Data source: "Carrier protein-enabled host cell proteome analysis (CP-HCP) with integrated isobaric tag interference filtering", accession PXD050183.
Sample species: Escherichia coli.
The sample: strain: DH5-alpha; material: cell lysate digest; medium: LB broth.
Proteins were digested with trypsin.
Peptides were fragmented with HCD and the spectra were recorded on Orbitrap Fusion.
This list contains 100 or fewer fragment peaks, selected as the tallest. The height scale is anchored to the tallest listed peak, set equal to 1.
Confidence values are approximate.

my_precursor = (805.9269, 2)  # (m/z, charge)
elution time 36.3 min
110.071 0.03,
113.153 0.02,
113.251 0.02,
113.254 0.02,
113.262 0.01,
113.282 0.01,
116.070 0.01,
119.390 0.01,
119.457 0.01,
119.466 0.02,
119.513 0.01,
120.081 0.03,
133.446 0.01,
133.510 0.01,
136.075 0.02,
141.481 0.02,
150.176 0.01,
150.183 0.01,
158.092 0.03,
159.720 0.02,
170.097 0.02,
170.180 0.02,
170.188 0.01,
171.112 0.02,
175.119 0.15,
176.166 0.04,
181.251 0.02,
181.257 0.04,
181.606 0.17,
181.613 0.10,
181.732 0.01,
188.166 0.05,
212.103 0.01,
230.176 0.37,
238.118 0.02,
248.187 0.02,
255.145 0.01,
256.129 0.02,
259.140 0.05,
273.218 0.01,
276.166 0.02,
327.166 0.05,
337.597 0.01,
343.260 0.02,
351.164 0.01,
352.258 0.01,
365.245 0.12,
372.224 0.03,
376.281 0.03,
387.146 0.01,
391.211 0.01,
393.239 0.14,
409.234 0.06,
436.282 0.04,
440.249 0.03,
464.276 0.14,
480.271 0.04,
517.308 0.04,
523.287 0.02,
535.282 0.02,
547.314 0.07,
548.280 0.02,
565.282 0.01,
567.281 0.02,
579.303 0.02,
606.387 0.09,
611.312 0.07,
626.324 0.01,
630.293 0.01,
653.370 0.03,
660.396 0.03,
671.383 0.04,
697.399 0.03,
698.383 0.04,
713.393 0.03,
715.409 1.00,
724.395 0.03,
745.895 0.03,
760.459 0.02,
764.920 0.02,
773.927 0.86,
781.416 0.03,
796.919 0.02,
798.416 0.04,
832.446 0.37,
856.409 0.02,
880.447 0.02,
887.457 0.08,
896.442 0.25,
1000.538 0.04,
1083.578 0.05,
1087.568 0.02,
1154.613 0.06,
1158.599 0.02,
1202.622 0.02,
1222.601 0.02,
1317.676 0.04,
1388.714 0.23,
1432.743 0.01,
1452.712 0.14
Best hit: (+229.16)-YAM(+15.99)IGDPTGALTR - 0.99
Modifications: a TMT 6/10/11-plex tag on the N-terminus and oxidation on M3 | Molecular formula: C67[13C]4H116N17[15N]O22S | Error: +3.5 ppm | Cleavages seen: 10 of 12 | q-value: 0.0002 | Protein match: Alkyl hydroperoxide reductase C (ahpC, P0AE10) | Position in protein: 94-106 | Protein's organism: Escherichia coli | Observed mass: 1609.839 Da | Stretches of unproven order: P7-T8, G9-A10
Fragment annotation: 175.119 y1, 276.166 y2, 517.308 y5, 715.409 y7, 887.457 y9, 1000.538 y10, 393.239 b1, 464.276 b2, 611.312 b3, 724.395 b4, 781.416 b5, 896.442 b6, 1222.601 b10, 158.092 y1-NH3, 259.140 y2-NH3, 372.224 y3-NH3, 697.399 y7-H2O, 698.383 y7-NH3, 1083.578 y11-CH4SO, 565.282 y11-H2O 2+, 1154.613 y12-CH4SO, 660.396 b4-CH4SO, 832.446 b6-CH4SO, 1087.568 b9-CH4SO, 1158.599 b10-CH4SO, 1317.676 b11-H2O, 365.245 a1, 436.282 a2, 773.927 p-CH4SO 2+, 796.919 p-H2O 2+, 238.118 internal-PTG-H2O, 256.129 internal-PTG, 327.166 internal-PTGA, 440.249 internal-PTGAL, 136.075 imm(Y)